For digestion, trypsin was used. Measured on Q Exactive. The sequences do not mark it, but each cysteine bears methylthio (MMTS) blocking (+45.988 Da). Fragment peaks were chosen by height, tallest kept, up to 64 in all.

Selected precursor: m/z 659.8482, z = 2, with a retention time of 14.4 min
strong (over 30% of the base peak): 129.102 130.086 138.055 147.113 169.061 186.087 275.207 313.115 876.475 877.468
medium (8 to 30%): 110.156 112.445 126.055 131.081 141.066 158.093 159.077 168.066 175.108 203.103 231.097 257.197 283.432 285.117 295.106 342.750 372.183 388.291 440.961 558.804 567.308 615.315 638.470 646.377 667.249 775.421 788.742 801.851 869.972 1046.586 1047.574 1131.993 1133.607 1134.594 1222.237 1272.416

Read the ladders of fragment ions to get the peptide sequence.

For precursor m/z 659.8482 and charge 2+: neutral mass 1317.682 Da.

y series, read from the C-terminus, beginning at water plus a proton (19.018):
y1 147.113: +128.095 = K
y2 275.207: +128.094 = K
y3 388.291: +113.084 = L/I
y5 646.377: +258.086 = maybe E + E
y6 775.421: +129.044 = E
y7 876.475: +101.054 = T
y9 1046.586: +170.111 = a gap consistent with A + V, or G + L/I
y10 1133.607: +87.021 = S
Remaining mass between the last y ion and MH+: 185.08 = a gap consistent with A + N, or G + Q

What the steps support is {185.08}S{170.111}TE{258.086}LKK; they leave the rest open. Mass does not tell L from I, so L stands for either.

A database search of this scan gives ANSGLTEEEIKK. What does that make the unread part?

185.08 Da is AN, whose residues add up to 185.080.
170.111 Da is GL, whose residues add up to 170.106.
258.086 Da is EE, whose residues add up to 258.085.
Total: 1317.678 Da calculated, 1317.682 Da from the precursor.

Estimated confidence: secure
Assignments: 129.102 y1-18 | 130.086 y1-17 | 147.113 y1 | 158.093 a2 | 169.061 b2-17 | 186.087 b2 | 203.103 int. TE-28 | 231.097 int. TE | 257.197 y2-18 | 275.207 y2 | 313.115 b4-17 | 388.291 y3 | 567.308 y10^2 | 646.377 y5 | 775.421 y6 | 876.475 y7 | 1046.586 y9 | 1133.607 y10